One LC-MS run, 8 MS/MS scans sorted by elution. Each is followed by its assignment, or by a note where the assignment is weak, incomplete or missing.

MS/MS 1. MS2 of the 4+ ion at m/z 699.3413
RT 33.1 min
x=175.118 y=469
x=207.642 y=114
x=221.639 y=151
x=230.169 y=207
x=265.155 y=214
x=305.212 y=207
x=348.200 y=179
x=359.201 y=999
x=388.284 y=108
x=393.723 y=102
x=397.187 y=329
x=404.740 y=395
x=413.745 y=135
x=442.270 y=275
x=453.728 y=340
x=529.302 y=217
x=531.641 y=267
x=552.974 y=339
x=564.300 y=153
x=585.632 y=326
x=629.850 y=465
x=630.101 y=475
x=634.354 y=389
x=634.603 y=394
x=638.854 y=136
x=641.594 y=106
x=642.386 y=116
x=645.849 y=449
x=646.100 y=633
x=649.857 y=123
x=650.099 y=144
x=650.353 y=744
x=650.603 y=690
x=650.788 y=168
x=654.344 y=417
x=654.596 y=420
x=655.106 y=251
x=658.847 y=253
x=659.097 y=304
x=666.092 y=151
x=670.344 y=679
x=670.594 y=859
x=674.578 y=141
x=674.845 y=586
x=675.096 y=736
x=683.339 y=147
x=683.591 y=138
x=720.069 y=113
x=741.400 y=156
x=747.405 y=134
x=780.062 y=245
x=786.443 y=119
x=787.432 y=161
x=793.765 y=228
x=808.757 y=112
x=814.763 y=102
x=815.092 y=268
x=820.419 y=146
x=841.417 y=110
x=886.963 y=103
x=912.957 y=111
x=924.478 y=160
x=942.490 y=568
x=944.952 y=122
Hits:
1. [+304.2071]-HSLSGSS[+79.9663]PGM[+15.9949]K[+304.2071]DIPRT[+79.9663]PSR, probability 0.65
2. [+304.2071]-HSLSGS[+79.9663]SPGM[+15.9949]K[+304.2071]DIPRT[+79.9663]PSR, probability 0.25
3. [+304.2071]-HSLS[+79.9663]GSSPGM[+15.9949]K[+304.2071]DIPRT[+79.9663]PSR, probability 0.05
Too few site-determining ions to place the modification firmly.
Peak assignments under the best match: 359.201 [y(3)]; 675.096 [precursor-H3PO4++++ isotope]; 674.845 [precursor-H3PO4++++]; 942.490 [b(7)-H3PO4]; 175.118 [y(1)]; 404.740 [y(7)-H3PO4++]; 453.728 [y(7)++]; 397.187 [y(6)++]; 585.632 [y(12)+++]; 442.270 [b(1)]; 529.302 [b(2)]; 265.155 [b(2)++]; 305.212 [intact tag]; 348.200 [y(6)-H3PO4++]; 221.639 [b(1)++]; 683.339 [precursor-CH4SO++++]; 820.419 [y(11)-H2O++]; 683.591 [precursor-CH4SO++++ isotope]; 944.952 [b(12)++]; 786.443 [b(5)]; 642.386 [b(3)]; 393.723 [b(5)++]

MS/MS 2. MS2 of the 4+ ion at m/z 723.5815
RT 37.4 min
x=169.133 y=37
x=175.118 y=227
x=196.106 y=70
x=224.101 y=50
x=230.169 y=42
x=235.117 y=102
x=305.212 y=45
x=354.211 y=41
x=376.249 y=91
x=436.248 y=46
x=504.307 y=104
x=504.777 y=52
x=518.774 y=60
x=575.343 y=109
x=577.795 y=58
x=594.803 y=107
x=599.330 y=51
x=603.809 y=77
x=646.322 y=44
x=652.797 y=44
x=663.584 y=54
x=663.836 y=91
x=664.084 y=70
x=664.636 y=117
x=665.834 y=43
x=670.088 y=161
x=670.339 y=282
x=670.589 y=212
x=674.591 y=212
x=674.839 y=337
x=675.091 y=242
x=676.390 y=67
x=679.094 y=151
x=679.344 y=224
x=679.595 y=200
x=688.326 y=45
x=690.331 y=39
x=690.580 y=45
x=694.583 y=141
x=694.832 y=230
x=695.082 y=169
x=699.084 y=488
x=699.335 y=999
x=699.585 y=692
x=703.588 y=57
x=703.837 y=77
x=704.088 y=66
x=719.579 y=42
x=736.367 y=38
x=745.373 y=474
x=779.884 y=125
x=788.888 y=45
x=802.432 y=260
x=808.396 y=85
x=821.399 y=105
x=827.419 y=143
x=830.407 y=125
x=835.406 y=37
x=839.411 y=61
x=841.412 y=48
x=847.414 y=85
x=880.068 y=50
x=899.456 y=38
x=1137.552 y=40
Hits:
1. [+304.2071]-AQATGS[+79.9663]PHTS[+79.9663]PTHGGGRPMPMPVR, probability 0.95
Residues whose order the peaks leave open: G5-S6, P7-S10, P11-T12, G14-R17, P18-M19, P20-V23
Peak assignments: 699.335 [precursor-H3PO4++++ isotope]; 699.585 [precursor-H3PO4++++ 2nd isotope]; 699.084 [precursor-H3PO4++++]; 745.373 [y(14)++]; 802.432 [b(6)-H3PO4]; 175.118 [y(1)]; 827.419 [y(7)]; 779.884 [y(15)-H3PO4++]; 830.407 [y(16)-H3PO4++]; 664.636 [y(18)+++]; 575.343 [b(3)]; 504.307 [b(2)]; 376.249 [b(1)]; 676.390 [b(4)]; 518.774 [b(8)-H3PO4++]; 577.795 [y(11)++]; 599.330 [y(5)]; 305.212 [intact tag]; 646.322 [y(12)++]; 652.797 [b(10)-H3PO4++]; 354.211 [y(3)-NH3]; 1137.552 [y(11)-NH3]; 736.367 [y(14)-H2O++]

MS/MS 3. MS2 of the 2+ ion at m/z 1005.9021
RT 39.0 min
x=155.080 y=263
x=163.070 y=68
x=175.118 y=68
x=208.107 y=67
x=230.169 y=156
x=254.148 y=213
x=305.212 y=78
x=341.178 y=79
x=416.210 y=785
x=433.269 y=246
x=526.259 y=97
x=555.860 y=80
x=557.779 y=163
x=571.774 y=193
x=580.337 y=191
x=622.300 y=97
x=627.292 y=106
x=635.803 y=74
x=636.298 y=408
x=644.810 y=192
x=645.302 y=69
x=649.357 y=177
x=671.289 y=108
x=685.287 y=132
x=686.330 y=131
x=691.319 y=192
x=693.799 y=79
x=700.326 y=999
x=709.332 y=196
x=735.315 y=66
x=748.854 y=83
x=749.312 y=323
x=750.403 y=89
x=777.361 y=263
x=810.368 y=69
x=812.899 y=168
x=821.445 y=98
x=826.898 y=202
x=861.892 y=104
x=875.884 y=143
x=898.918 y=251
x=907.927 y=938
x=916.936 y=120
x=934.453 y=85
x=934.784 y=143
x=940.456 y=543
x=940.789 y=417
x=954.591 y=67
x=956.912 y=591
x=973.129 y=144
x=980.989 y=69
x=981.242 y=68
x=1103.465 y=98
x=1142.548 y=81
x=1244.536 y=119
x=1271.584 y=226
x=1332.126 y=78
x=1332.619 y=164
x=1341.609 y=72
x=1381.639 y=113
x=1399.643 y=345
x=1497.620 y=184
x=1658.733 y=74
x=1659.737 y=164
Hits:
1. [+304.2071]-QFS[+79.9663]TAS[+79.9663]DHEQPGVSG, probability 0.90
2. [+304.2071]-QFST[+79.9663]AS[+79.9663]DHEQPGVSG, probability 0.10
Too few site-determining ions to place the modification firmly.
Residues whose order the peaks leave open: S3-D7, H8-Q10, P11-V13, S14-G15
Peak assignments under the best match: 416.210 [y(5)]; 956.912 [precursor-H3PO4++]; 749.312 [b(10)-H3PO4++]; 433.269 [b(1)]; 254.148 [internal PGV]; 580.337 [b(2)]; 1497.620 [b(10)-H3PO4]; 649.357 [b(3)-H3PO4]; 875.884 [b(13)-H3PO4++]; 685.287 [b(9)-H3PO4++]; 1103.465 [b(7)-H3PO4]; 821.445 [b(5)-H3PO4]; 526.259 [y(6)-H2O]; 750.403 [b(4)-H3PO4]; 341.178 [internal PGVS]; 305.212 [intact tag]; 810.368 [y(8)]; 163.070 [y(2)]

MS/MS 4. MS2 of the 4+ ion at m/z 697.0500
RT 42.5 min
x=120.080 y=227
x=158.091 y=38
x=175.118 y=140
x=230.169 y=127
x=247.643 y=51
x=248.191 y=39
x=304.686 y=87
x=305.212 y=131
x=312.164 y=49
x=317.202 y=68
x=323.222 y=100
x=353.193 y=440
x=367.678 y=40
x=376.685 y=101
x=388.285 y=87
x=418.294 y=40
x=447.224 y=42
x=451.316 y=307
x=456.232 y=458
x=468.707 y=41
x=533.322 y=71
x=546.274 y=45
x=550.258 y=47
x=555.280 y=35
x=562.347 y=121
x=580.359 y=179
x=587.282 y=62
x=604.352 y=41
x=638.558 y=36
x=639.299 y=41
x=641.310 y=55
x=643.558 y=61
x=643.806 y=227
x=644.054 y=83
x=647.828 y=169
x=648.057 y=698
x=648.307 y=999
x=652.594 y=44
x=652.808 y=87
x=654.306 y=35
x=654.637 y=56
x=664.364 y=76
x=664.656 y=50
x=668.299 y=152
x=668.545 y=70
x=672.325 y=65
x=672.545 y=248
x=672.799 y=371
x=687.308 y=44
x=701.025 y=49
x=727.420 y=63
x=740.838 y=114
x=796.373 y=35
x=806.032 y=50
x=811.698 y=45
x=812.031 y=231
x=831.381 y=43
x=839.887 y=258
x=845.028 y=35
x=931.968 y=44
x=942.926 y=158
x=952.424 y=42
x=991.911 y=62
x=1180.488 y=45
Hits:
1. [+304.2071]-ERDHS[+79.9663]PTPSVFNS[+79.9663]DEERYR, probability 0.75
2. [+304.2071]-ERDHS[+79.9663]PTPS[+79.9663]VFNSDEERYR, probability 0.20
Too few site-determining ions to place the modification firmly.
Peak assignments under the best match: 456.232 [b(5)-H3PO4++]; 353.193 [b(3)++]; 839.887 [y(14)-H3PO4++]; 120.080 [Imm-F]; 175.118 [y(1)]; 305.212 [intact tag]; 740.838 [y(12)-H3PO4++]; 376.685 [y(5)++]; 991.911 [y(16)-H3PO4++]; 247.643 [y(3)++]; 312.164 [y(4)++]; 687.308 [b(9)-H2O++]; 468.707 [y(7)-H3PO4++]; 367.678 [y(5)-H2O++]; 158.091 [y(1)-NH3]; 555.280 [b(7)-H3PO4++]

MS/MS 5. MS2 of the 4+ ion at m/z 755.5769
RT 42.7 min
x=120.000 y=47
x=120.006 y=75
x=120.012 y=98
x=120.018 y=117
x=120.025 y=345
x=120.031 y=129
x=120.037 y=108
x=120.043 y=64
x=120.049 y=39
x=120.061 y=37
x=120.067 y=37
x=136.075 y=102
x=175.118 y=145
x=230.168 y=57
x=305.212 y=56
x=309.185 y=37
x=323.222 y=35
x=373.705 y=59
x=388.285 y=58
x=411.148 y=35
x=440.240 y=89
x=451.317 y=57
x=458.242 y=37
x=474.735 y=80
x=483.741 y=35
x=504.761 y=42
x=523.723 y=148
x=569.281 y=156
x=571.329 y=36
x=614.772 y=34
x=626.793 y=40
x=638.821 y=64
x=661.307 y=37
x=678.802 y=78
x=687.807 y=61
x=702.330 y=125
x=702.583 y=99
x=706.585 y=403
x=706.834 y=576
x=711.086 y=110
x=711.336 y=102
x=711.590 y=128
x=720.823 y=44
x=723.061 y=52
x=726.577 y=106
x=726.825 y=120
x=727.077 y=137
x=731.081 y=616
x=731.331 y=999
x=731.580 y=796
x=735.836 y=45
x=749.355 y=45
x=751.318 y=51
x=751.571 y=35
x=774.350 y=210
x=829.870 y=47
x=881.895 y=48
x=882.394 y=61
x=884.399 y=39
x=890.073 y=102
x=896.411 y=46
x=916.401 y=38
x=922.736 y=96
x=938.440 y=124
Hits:
1. [+304.2071]-S[+79.9663]RSESDLSQPES[+79.9663]DEEGYALSGRR, probability 0.50
2. [+304.2071]-SRS[+79.9663]ESDLSQPES[+79.9663]DEEGYALSGRR, probability 0.45
Too few site-determining ions to place the modification firmly.
Peak assignments under the best match: 731.331 [precursor-H3PO4++++ isotope]; 731.580 [precursor-H3PO4++++ 2nd isotope]; 731.081 [precursor-H3PO4++++]; 774.350 [y(14)-H3PO4++]; 569.281 [y(10)++]; 523.723 [b(6)++]; 175.118 [y(1)]; 938.440 [y(17)-H3PO4++]; 136.075 [Imm-Y]; 440.240 [y(8)++]; 474.735 [b(6)-H3PO4++]; 678.802 [b(9)-H2O++]; 638.821 [b(9)-H3PO4++]; 882.394 [y(16)-H3PO4++ isotope]; 687.807 [b(9)++]; 373.705 [b(4)-H3PO4++]; 305.212 [intact tag]; 751.318 [precursor-NH3++++]; 881.895 [y(16)-H3PO4++]; 504.761 [y(9)++]; 626.793 [y(11)++]; 309.185 [b(3)-H3PO4++]; 458.242 [y(4)-NH3]; 661.307 [y(12)-H3PO4++]; 571.329 [y(5)-NH3]; 751.571 [precursor-NH3++++ isotope]; 614.772 [b(8)-H2O++]

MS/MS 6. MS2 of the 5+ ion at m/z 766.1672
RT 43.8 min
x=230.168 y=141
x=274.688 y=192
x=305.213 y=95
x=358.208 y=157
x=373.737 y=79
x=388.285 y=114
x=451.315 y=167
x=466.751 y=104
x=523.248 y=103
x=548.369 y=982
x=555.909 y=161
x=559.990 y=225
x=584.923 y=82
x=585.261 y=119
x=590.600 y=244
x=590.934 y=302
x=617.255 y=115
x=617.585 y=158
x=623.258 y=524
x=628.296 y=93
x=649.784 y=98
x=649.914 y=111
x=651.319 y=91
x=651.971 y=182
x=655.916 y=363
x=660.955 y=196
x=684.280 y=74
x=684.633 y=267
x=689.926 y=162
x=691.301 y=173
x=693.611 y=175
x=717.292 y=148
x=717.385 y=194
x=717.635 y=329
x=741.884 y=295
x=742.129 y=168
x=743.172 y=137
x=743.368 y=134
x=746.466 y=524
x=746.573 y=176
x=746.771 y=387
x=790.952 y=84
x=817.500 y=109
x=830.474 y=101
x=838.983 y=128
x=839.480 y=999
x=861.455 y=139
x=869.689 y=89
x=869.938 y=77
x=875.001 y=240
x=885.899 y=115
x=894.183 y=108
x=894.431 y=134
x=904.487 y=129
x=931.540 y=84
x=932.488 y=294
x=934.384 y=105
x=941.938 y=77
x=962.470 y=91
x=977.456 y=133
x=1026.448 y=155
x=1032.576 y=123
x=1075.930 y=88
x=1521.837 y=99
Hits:
1. [+304.2071]-QRGS[+79.9663]ETGS[+79.9663]ETHESDLAPSDK[+304.2071]EAPTPK[+304.2071], probability 0.65
2. [+304.2071]-QRGS[+79.9663]ET[+79.9663]GSETHESDLAPSDK[+304.2071]EAPTPK[+304.2071], probability 0.30
3. [+304.2071]-QRGSET[+79.9663]GS[+79.9663]ETHESDLAPSDK[+304.2071]EAPTPK[+304.2071], probability 0.05
Too few site-determining ions to place the modification firmly.
Peak assignments under the best match: 839.480 [y(10)++]; 548.369 [y(2)]; 746.466 [y(4)]; 746.771 [precursor-H3PO4^5 isotope]; 655.916 [b(14)+++]; 932.488 [internal PSDK[+304.2071]EA]; 875.001 [y(11)++]; 559.990 [y(10)+++]; 274.688 [y(2)++]; 746.573 [precursor-H3PO4^5]; 693.611 [b(15)+++]; 451.315 [y(1)]; 689.926 [y(7)++]; 358.208 [b(4)-H3PO4++]; 1026.448 [b(6)-NH3]; 717.292 [b(16)+++]; 861.455 [internal PSDK[+304.2071]E]; 1032.576 [y(14)++]; 585.261 [b(8)-H3PO4++]; 817.500 [y(5)]; 934.384 [b(14)-H3PO4++]; 830.474 [y(10)-H2O++]; 649.784 [b(9)-H3PO4++]; 305.213 [intact tag]; 962.470 [y(21)+++]; 931.540 [y(12)++]; 790.952 [y(9)++]; 373.737 [y(4)++]

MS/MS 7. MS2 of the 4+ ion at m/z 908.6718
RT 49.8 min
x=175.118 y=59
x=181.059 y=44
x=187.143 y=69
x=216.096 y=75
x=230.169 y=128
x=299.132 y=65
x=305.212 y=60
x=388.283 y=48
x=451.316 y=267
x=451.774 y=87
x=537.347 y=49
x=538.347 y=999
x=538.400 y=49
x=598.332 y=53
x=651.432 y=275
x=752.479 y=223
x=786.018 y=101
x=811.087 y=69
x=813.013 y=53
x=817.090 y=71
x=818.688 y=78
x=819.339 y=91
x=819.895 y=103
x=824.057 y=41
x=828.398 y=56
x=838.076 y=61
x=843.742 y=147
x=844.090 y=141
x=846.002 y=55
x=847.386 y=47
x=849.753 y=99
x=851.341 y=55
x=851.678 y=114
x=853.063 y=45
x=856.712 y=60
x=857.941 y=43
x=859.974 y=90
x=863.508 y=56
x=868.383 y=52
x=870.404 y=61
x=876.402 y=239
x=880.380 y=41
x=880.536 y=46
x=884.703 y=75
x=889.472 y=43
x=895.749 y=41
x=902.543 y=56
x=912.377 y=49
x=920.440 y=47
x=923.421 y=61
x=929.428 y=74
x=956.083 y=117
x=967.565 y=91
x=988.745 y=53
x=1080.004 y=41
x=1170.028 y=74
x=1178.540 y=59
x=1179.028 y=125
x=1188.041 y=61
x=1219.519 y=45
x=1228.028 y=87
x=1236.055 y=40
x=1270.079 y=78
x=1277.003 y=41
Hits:
1. [+304.2071]-RGLRDSHS[+79.9663]S[+79.9663]EEDEASSQTDLSQTISK[+304.2071], probability 0.15
2. [+304.2071]-RGLRDSHSS[+79.9663]EEDEAS[+79.9663]SQTDLSQTISK[+304.2071], probability 0.10
3. [+304.2071]-RGLRDSHS[+79.9663]SEEDEAS[+79.9663]SQTDLSQTISK[+304.2071], probability 0.05
4. [+304.2071]-RGLRDSHS[+79.9663]SEEDEASSQTDLS[+79.9663]QTISK[+304.2071], probability 0.05
5. other, probability 0.65
Too few site-determining ions to place the modification firmly.
Peak assignments under the best match: 538.347 [y(2)]; 651.432 [y(3)]; 451.316 [y(1)]; 752.479 [y(4)]; 851.678 [b(19)+++ isotope]; 967.565 [y(6)]; 451.774 [b(5)++]; 1170.028 [y(18)++]; 305.212 [intact tag]; 902.543 [b(5)]; 863.508 [y(5)-NH3]; 851.341 [b(19)+++]; 598.332 [b(8)-H3PO4++]; 868.383 [b(12)-H3PO4++]; 880.536 [y(5)]

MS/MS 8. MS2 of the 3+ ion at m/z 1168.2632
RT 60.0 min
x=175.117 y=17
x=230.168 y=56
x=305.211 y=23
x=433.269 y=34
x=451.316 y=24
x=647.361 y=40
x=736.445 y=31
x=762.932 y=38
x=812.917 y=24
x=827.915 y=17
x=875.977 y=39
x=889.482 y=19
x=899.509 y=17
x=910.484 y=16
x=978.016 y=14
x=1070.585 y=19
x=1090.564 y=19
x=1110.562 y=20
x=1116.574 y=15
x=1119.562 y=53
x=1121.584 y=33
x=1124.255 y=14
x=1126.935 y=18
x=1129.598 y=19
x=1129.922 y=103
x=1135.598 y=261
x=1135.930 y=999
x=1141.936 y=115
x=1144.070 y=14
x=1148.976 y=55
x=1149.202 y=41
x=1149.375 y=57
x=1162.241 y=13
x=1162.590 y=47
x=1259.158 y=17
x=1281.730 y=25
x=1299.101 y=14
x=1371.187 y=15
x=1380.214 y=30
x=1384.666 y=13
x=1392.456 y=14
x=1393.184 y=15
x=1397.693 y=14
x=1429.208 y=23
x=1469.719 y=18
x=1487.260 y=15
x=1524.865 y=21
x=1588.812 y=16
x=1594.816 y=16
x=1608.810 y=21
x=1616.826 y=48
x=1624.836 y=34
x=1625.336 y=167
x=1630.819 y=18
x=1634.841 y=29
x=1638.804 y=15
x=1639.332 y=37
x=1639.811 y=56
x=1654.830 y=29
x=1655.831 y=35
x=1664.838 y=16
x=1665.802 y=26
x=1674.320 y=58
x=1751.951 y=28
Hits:
1. [+304.2071]-QVDLESNPQNRS[+79.9663]PESRPSVVYPSTK[+304.2071], probability 0.85
2. other, probability 0.15
Residues whose order the peaks leave open: V2-D3, L4-E5, S6-N7, P8-S12, P13-E14, S15-R16, P17-V20, P22-T24
Peak assignments: 1135.930 [precursor-H3PO4+++ isotope]; 1135.598 [precursor-H3PO4+++]; 1162.590 [precursor-NH3+++]; 647.361 [b(3)]; 875.977 [y(13)++]; 762.932 [y(11)++]; 1655.831 [b(12)-H3PO4 isotope]; 433.269 [b(1)]; 736.445 [y(4)]; 1654.830 [b(12)-H3PO4]; 1281.730 [y(9)]; 451.316 [y(1)]; 305.211 [intact tag]; 1524.865 [y(11)]; 889.482 [b(5)]; 1090.564 [b(7)]; 899.509 [y(5)]; 827.915 [b(12)-H3PO4++]; 910.484 [y(14)-H3PO4++]; 1162.241 [precursor-H2O+++]

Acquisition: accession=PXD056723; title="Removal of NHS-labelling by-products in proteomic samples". The study's record names Homo sapiens and Bos taurus. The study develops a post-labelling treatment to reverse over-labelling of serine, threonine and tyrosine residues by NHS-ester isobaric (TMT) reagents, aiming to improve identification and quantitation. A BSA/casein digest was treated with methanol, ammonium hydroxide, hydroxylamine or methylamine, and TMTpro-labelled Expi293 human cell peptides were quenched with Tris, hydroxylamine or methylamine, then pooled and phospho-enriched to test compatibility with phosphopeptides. Experimental condition: strain: Expi293; material: cell line tryptic peptides; treatment: pooled quench conditions; extract: phosphopeptide enriched (Zr IMAC); pooled channels: Tris, hydroxylamine, methylamine quench. Digestion was done with trypsin. Note that the data were acquired on Orbitrap Ascend with HCD fragmentation.